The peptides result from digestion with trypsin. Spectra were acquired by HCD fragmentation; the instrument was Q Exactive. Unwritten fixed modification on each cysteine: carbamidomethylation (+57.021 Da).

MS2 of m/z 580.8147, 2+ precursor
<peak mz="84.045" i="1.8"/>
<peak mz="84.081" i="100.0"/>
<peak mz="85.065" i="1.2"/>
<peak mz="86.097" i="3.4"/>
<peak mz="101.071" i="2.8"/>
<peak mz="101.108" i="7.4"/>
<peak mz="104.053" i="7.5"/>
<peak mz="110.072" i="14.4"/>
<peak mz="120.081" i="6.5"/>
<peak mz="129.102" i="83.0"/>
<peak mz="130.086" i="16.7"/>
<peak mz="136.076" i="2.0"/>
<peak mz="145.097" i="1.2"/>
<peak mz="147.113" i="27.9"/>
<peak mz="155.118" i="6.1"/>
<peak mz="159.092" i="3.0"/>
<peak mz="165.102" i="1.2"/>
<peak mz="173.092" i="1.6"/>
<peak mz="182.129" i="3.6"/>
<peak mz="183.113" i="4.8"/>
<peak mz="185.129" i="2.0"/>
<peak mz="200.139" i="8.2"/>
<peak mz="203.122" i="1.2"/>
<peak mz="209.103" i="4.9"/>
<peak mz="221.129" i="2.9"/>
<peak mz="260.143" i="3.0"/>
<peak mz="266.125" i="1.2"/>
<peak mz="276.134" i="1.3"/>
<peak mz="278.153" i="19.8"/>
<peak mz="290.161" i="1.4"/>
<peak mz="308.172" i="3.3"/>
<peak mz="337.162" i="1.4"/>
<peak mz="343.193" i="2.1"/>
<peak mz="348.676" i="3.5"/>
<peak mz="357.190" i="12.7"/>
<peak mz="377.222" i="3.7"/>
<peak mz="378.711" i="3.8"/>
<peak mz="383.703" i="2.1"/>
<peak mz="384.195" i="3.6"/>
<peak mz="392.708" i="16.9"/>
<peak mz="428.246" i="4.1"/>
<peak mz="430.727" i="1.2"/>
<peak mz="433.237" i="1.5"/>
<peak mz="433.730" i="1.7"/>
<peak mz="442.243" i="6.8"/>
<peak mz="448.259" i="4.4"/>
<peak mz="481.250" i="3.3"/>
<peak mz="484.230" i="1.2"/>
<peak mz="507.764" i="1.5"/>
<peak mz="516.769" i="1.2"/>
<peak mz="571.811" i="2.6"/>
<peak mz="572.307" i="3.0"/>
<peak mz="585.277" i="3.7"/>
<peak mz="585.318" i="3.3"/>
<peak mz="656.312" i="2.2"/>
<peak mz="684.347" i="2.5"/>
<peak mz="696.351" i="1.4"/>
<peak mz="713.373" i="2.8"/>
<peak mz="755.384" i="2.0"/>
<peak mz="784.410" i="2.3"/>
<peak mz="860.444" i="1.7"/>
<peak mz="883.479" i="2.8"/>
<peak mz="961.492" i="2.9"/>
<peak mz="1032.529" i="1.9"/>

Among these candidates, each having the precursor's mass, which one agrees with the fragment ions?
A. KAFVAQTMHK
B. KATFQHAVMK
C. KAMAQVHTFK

Answer B: KATFQHAVMK. b and y ions that find a matching peak: 7 for A, 19 for B and 8 for C.

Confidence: 99%
Identified fragments:
imm. Q-NH3 84.045
imm. K-NH3 84.081
imm. Q 101.071
a1 101.108
imm. M 104.053
imm. H 110.072
imm. F 120.081
y1-H2O 129.102
y1-NH3 130.086
internal AT-CO 145.097
y1 147.113
internal AT 173.092
b2-H2O 182.129
b2-NH3 183.113
b2 200.139
internal HA 209.103
y2-H2O 260.143
internal QH 266.125
internal FQ 276.134
y2 278.153
internal HAV 308.172
internal QHA 337.162
b6-NH3^2 348.676
b6^2 357.190
y3 377.222
b7-H2O^2 383.703
b7-NH3^2 384.195
b7^2 392.708
y7^2 430.727
b8-H2O^2 433.237
b8-NH3^2 433.730
b8^2 442.243
b4 448.259
y8^2 481.250
internal FQHA 484.230
b9^2 507.764
y9^2 516.769
precursor-H2O^2 571.811
precursor-NH3^2 572.307
y5 585.318
b6-NH3 696.351
b6 713.373
b7 784.410
y7 860.444
b8 883.479
y8 961.492
y9 1032.529